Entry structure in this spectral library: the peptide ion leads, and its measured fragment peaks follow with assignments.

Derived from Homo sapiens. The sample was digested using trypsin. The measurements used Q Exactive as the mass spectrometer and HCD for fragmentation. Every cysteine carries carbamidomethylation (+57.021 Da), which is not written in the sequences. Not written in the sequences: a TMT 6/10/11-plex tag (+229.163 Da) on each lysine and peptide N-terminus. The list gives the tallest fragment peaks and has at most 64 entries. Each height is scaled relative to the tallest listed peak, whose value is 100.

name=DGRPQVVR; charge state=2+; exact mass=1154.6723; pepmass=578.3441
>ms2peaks
(112.087 10%)[immonium R-17] (115.087 17%) (116.071 8%) (157.109 4%)[y1-18] (158.093 10%)[y1-17] (173.150 6%)
(175.119 66%)[y1] (197.104 11%) (214.130 6%)[internal-GR] (226.119 20%)[internal-PQ] (230.170 21%)[tag ion] (232.141 5%)
(257.161 5%)[y2-17] (273.213 5%) (274.188 4%)[y2] (299.688 6%)[y5^2] (325.188 12%)[internal-PQV] (345.198 23%)[b1]
(373.257 4%)[y3] (383.706 6%)[b5-17^2] (406.249 69%)[y7^2] (419.246 4%) (427.757 12%) (450.762 4%)
(477.289 8%) (491.290 8%)[b7^2] (499.796 5%) (500.294 32%) (516.299 17%) (538.312 4%)
(539.323 5%) (541.294 26%)[b3-17] (548.328 28%) (557.333 19%) (558.323 10%)[b3] (560.826 9%)
(569.338 26%)[p-18^2] (569.832 100%)[p-17^2] (581.338 5%)[y5-17] (598.368 40%)[y5] (609.387 5%) (637.385 4%)
(655.386 12%) (738.406 5%) (751.462 6%) (766.406 20%)[b5-17] (769.459 6%) (794.463 17%)[y7-17]
(811.493 12%)[y7] (844.459 5%) (854.506 8%)[a6] (865.475 9%)[b6-17] (882.508 5%)[b6] (939.526 5%)
(940.532 7%) (953.575 15%) (964.527 6%) (980.534 5%) (981.548 15%) (982.542 16%)
(983.542 17%) (984.538 17%) (998.584 5%) (999.579 8%)
$$$$
Posterior probability: 95%

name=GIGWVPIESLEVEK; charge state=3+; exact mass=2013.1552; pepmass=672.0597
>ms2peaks
(102.056 15%)[immonium E] (110.072 21%) (115.087 7%) (120.081 28%) (133.043 4%) (136.076 22%)
(159.092 11%)[immonium W] (173.129 8%)[internal-SL-28] (175.120 6%) (183.114 7%)[internal-SL-18] (183.150 42%)[internal-PI-28] (199.072 4%)
(201.124 9%)[internal-SL] (211.145 29%)[internal-PI] (226.120 7%) (230.171 36%)[tag ion] (243.134 7%)[internal-IE] (248.181 4%)
(312.158 5%)[internal-IES-18] (330.165 4%)[internal-IES] (340.190 19%)[internal-PIE] (372.280 4%)[a2] (376.277 70%)[y1] (400.277 7%)[b2]
(409.209 17%) (420.254 4%) (427.220 7%)[internal-PIES] (433.297 5%) (457.298 19%)[b3] (487.310 6%)[y2-18]
(489.361 23%) (490.781 4%) (502.283 5%) (505.320 48%)[y2] (591.338 7%) (592.342 7%)
(602.449 5%) (604.388 36%)[y3] (613.387 5%) (615.381 26%)[a4] (643.378 66%)[b4] (714.452 17%)[a5]
(715.438 9%) (720.376 7%) (733.431 31%)[y4] (741.446 5%) (742.447 100%)[b5] (744.426 13%)
(745.415 4%) (812.463 4%) (822.456 4%) (823.459 6%) (846.516 5%)[y5] (857.489 4%)
(867.445 6%) (868.448 6%) (922.527 4%) (933.553 8%)[y6] (952.598 5%) (1008.546 4%)
(1062.587 6%)[y7] (1081.621 4%)[b8] (1150.655 7%)[b9-18] (1168.654 4%)[b9]
$$$$
Posterior probability: 99%

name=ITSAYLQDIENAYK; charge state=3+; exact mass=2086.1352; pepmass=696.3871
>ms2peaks
(101.071 8%)[immonium Q] (102.055 11%)[immonium E] (110.072 12%) (120.081 28%) (136.076 60%)[immonium Y] (155.082 7%)
(169.134 6%) (183.149 6%) (201.124 15%)[internal-DI-28] (211.144 5%) (217.134 5%) (226.083 8%)
(227.067 7%) (229.119 7%)[internal-DI] (230.171 51%)[tag ion] (237.123 5%) (242.115 7%) (242.150 8%)[internal-LQ]
(244.093 21%)[internal-QD] (315.259 5%)[a1] (340.150 7%) (340.188 7%) (343.255 11%)[b1] (357.177 14%)[internal-LQD]
(376.276 71%)[y1] (391.698 5%) (411.224 6%) (444.302 7%)[b2] (474.239 6%) (475.345 10%)
(486.232 6%) (488.256 6%) (491.304 10%) (513.332 5%) (531.336 15%)[b3] (539.340 54%)[y2]
(545.278 16%) (558.364 26%) (560.361 15%) (574.388 8%) (584.368 8%)[b4-18] (593.882 13%)
(602.372 73%)[b4] (604.803 6%) (610.377 21%)[y3] (634.337 5%) (645.451 7%) (707.394 6%)[y4-17]
(724.420 25%)[y4] (737.442 13%)[a5] (765.435 100%)[b5] (777.420 8%) (782.383 6%) (805.392 11%)
(835.450 6%)[y5-18] (836.437 10%)[y5-17] (853.463 21%)[y5] (878.521 30%)[b6] (934.437 24%) (947.466 7%)
(1006.581 6%)[b7] (1033.497 5%) (1121.608 27%)[b8] (1162.551 8%)
$$$$
Posterior probability: 99%